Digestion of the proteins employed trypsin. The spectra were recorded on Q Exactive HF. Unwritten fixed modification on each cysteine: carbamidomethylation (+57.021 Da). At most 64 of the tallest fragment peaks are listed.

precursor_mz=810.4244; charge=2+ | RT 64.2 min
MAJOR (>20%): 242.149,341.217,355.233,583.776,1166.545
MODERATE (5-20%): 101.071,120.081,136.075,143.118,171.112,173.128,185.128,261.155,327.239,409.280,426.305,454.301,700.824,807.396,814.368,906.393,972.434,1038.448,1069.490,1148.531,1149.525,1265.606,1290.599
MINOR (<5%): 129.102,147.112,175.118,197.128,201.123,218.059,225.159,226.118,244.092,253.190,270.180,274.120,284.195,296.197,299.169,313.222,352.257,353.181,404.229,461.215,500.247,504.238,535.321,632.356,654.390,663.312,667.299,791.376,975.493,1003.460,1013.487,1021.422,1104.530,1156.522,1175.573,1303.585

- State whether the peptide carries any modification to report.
  No, none to report.

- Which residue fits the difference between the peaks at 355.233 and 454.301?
  The gap is 99.068, which matches valine (V), residue mass 99.068.

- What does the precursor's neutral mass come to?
  1618.834 Da, obtained as 2 × (m/z − 1.00728).

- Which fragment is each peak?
  120.081  immonium F
129.102  y1-H2O
136.075  immonium Y
143.118  a2
147.112  y1
171.112  b2
185.128  int IA
197.128  int VP
242.149  b3
244.092  int GAD
261.155  y2
284.195  int ALV
327.239  a4
353.181  int PPSA
355.233  b4
426.305  a5
454.301  b5
500.247  int PPSAF
504.238  y5
583.776  y11 2+
663.312  int PPSAFY
667.299  y6
814.368  y7
972.434  y9
1069.490  y10
1148.531  y11-H2O
1149.525  y11-NH3
1166.545  y11
1265.606  y12

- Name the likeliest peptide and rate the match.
  * GIALVPPSAFYGADNK | almost certain, 99%

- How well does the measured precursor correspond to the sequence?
  We calculate m/z 810.4250, so the error is -0.8 ppm.

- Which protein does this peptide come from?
  Kynurenine--oxoglutarate transaminase 3-like (LOC116293035, A0A6P8HMP6, Actinia tenebrosa), residues 427 to 442.

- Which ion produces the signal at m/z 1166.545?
  What appears at m/z 1166.545 is y11, namely the last 11 residues (PPSAFYGADNK), charge 1+.

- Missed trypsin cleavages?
  None.